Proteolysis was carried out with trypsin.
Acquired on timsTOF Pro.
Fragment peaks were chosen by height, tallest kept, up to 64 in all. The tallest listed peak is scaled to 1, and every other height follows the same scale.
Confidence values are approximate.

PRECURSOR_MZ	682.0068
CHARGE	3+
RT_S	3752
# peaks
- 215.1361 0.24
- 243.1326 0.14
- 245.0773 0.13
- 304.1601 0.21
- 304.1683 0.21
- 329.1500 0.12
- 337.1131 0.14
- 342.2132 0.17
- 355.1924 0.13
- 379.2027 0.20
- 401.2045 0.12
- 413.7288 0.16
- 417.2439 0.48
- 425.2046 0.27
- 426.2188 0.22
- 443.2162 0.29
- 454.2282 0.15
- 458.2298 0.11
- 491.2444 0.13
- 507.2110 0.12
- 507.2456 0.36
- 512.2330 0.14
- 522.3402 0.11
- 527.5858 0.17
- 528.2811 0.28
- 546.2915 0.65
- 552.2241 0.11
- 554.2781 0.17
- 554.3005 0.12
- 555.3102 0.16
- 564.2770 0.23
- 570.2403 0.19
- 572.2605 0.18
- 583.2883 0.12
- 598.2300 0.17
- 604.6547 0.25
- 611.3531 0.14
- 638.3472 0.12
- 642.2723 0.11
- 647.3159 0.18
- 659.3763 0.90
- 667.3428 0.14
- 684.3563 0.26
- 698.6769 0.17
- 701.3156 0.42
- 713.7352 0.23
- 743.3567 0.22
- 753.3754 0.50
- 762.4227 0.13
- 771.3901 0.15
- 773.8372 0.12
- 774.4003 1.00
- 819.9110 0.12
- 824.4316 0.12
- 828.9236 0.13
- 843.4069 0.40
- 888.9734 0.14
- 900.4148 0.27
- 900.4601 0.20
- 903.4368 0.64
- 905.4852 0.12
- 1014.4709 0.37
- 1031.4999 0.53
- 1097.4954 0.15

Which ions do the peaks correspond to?
ion	m/z
y2 +ER	304.16
y3 +L	417.24
y4 +E	546.29
y5 +L	659.38
y6 +D	774.40
y7 +E	903.44
y8 +Q	1031.50
b2 +EL	243.13
b4 +EA	443.22
b6 +QL	684.36
b7 +S	771.39
b8 +E	900.41
y4-H2O	528.28
y8-NH3	1014.47
y8-H2O^2	507.25
y9-NH3^2	564.28
b4-H2O	425.20
b6-NH3	667.34
b7-H2O	753.38
a2	215.14
ED internal	245.08

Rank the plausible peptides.
1. ELEAQLSELQEDLELER	high, 99%

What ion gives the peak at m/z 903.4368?
The peak at m/z 903.4368 is the ion y7, which here means the last 7 residues (EDLELER), charge 1+.

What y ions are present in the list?
y2, y3, y4, y5, y6, y7 and y8.

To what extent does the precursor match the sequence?
Theoretical m/z = 682.0075, thus error = -1.1 ppm.

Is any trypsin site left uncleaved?
None.